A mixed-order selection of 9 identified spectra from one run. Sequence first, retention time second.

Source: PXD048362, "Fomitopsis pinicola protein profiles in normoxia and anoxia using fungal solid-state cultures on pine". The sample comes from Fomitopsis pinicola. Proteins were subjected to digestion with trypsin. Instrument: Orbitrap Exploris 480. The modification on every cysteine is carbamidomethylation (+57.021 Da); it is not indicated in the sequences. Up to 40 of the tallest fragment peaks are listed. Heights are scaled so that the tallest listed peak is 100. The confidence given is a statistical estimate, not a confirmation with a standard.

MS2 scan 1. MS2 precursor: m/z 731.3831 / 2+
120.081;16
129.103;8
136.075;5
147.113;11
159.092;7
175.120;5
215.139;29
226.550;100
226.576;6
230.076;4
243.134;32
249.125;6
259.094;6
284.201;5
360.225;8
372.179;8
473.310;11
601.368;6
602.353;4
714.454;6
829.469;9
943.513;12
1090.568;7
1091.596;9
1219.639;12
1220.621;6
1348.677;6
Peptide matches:
- IEEFNDLQLNVK	high, 99%
Peak assignments: 120.081 is Imm-F; 129.103 is y1-H2O; 147.113 is y1; 215.139 is a2; 230.076 is int ND; 243.134 is b2; 259.094 is int EE; 360.225 is y3; 372.179 is b3; 473.310 is y4; 601.368 is y5; 714.454 is y6; 829.469 is y7; 943.513 is y8; 1219.639 is y10; 1348.677 is y11
Recorded at 65.9 min

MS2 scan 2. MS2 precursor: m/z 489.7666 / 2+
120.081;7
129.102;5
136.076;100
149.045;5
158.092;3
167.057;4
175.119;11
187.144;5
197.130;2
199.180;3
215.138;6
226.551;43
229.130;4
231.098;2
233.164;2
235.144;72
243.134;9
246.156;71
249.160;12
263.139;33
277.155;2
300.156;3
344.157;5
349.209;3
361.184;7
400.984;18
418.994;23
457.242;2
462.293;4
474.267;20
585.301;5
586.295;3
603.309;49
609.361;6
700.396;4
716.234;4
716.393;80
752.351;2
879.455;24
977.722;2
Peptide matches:
- VYIEIDAR	fairly high, 95%
Peak assignments: 136.076 is Imm-Y; 158.092 is y1-NH3; 175.119 is y1; 215.138 is int IE-CO; 229.130 is y2-NH3; 235.144 is a2; 243.134 is int IE; 246.156 is y2; 249.160 is int YI-CO; 263.139 is b2; 277.155 is int YI; 300.156 is int IDA; 344.157 is y3-NH3; 361.184 is y3; 457.242 is y4-NH3; 474.267 is y4; 585.301 is y5-H2O; 603.309 is y5; 716.393 is y6; 879.455 is y7
Recorded at 45.2 min

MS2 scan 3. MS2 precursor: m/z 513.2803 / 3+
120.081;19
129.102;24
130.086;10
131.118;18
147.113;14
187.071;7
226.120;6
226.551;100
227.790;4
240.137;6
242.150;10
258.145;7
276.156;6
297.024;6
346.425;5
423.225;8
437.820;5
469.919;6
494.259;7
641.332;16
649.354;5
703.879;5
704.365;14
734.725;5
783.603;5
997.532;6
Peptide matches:
- LQDALDKLFAFEK	high, 99%
Peak assignments: 120.081 is Imm-F; 129.102 is y1-H2O; 130.086 is y1-NH3; 147.113 is y1; 242.150 is b2; 258.145 is y2-H2O; 276.156 is y2; 423.225 is y3; 494.259 is y4; 641.332 is y5; 703.879 is y12-H2O 2+; 704.365 is y12-NH3 2+; 997.532 is y8
Recorded at 80.2 min

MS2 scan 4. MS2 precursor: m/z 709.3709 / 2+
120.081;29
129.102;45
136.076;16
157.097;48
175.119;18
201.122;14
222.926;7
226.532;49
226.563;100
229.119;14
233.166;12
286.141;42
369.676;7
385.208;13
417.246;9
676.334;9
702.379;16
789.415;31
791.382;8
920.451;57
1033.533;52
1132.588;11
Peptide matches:
- GVEVLMSGLDLER	high, 99%
Peak assignments: 129.102 is a2; 157.097 is b2; 175.119 is y1; 201.122 is int VE-CO; 229.119 is int VE; 286.141 is b3; 385.208 is b4; 417.246 is y3; 702.379 is y6; 789.415 is y7; 920.451 is y8; 1033.533 is y9
Recorded at 82.6 min

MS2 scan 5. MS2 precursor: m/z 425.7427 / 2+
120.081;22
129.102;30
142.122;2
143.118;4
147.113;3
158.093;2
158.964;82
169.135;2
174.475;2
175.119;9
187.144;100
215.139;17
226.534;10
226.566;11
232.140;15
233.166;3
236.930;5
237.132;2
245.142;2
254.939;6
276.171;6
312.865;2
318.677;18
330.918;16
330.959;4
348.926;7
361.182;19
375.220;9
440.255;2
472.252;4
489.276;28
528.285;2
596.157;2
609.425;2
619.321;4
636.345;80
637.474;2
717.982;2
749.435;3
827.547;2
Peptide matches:
- TLFKEGR	high, 99%
Peak assignments: 120.081 is Imm-F; 158.093 is y1-NH3; 175.119 is y1; 187.144 is a2; 215.139 is b2; 232.140 is y2; 245.142 is y4 2+; 276.171 is int FK; 318.677 is y5 2+; 361.182 is y3; 375.220 is y6 2+; 472.252 is y4-NH3; 489.276 is y4; 619.321 is y5-NH3; 636.345 is y5; 749.435 is y6
Recorded at 17.1 min

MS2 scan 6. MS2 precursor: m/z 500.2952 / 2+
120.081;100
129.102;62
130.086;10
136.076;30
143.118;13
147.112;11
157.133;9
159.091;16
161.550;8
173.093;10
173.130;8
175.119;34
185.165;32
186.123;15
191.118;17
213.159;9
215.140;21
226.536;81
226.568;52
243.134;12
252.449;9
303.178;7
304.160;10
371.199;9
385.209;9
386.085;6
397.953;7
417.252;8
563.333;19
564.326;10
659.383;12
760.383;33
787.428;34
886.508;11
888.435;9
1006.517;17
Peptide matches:
- IVQELIER	high, 99%
Peak assignments: 175.119 is y1; 185.165 is a2; 213.159 is b2; 304.160 is y2; 385.209 is y6-H2O 2+; 417.252 is y3; 659.383 is y5; 787.428 is y6; 886.508 is y7
Recorded at 39.5 min

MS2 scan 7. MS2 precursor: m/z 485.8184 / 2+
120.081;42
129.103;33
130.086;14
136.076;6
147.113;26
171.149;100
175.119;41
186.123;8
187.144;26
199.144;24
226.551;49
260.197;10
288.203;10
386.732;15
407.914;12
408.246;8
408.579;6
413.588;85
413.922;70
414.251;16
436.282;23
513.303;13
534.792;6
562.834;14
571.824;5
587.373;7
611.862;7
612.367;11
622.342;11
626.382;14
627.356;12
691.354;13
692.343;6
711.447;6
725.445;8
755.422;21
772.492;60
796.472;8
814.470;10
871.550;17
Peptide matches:
- VVGKDLVLK	high, 99%
Peak assignments: 129.103 is y1-H2O; 130.086 is y1-NH3; 147.113 is y1; 171.149 is a2; 199.144 is b2; 260.197 is y2; 436.282 is y8 2+; 587.373 is y5; 612.367 is b6; 711.447 is b7; 772.492 is y7; 871.550 is y8
Recorded at 25.5 min

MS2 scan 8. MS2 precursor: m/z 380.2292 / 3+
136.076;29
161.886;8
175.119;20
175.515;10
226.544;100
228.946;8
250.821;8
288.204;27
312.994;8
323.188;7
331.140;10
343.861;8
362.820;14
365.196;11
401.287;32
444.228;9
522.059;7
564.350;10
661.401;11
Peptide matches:
- NLHLPYLLR	high, 99%
Peak assignments: 136.076 is Imm-Y; 175.119 is y1; 288.204 is y2; 365.196 is b3; 401.287 is y3; 564.350 is y4; 661.401 is y5
Recorded at 62.0 min

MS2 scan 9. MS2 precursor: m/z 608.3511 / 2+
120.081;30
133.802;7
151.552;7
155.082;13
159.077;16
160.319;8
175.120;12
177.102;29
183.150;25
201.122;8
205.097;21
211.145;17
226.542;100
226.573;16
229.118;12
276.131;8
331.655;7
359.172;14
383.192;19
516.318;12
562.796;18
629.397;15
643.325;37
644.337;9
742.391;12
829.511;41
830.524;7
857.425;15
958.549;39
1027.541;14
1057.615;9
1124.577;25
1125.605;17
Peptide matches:
- SAVESLLEIVR	high, 99%
Peak assignments: 159.077 is b2; 175.120 is y1; 516.318 is y4; 629.397 is y5; 829.511 is y7; 958.549 is y8; 1057.615 is y9
Probably co-isolated: GFATIPLPGIDVPFHSR (3+, m/z 608.67): 205.097 is b2; 276.131 is b3; 643.325 is y5; 857.425 is y7; 1124.577 is y10
Recorded at 85.6 min